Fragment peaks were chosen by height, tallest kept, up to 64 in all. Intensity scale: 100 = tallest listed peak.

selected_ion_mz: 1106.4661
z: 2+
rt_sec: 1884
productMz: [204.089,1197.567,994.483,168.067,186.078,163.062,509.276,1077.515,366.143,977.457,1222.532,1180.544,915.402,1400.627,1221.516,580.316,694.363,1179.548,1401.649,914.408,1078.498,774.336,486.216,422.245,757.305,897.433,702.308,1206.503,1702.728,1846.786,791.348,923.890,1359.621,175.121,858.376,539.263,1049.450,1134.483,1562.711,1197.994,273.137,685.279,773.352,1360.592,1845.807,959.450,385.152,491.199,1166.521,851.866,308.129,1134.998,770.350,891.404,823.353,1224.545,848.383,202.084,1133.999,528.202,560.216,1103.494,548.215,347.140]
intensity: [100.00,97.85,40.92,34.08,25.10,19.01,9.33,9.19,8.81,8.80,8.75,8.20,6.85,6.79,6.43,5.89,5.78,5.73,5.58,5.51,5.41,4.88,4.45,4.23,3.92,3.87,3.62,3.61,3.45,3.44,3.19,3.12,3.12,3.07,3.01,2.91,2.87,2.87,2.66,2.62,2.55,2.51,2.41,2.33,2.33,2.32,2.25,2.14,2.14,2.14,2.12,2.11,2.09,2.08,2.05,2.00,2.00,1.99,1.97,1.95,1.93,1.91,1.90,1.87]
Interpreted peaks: 168.067 -> ox HexNAc-2H2O; 186.078 -> ox HexNAc-H2O; 204.089 -> ox HexNAc; 273.137 -> a2; 366.143 -> ox HexHexNAc; 422.245 -> y4; 486.216 -> b4; 509.276 -> y5; 528.202 -> ox Hex2HexNAc; 580.316 -> y6; 694.363 -> y7; 702.308 -> b6-H2O; 774.336 -> b7-NH3; 791.348 -> b7; 848.383 -> b8; 994.483 -> Y0; 1197.567 -> Y1; 1400.627 -> Y2; 1562.711 -> Y3
Potential peptides:
- NWNASFAGK, glycosylated (about 1216 Da of glycan, composition uncertain), taking the precursor as the M+1 isotope peak, 90%
Observed mass: 2210.918 Da

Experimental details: This one is from Homo sapiens. The sample: material: epidermal skin (pooled from donors); extract: ProteaseMAX surfactant; time: 16 h trypsin digestion; digestion temperature: 37 °C. The protease used was trypsin. Acquisition was done on Q Exactive.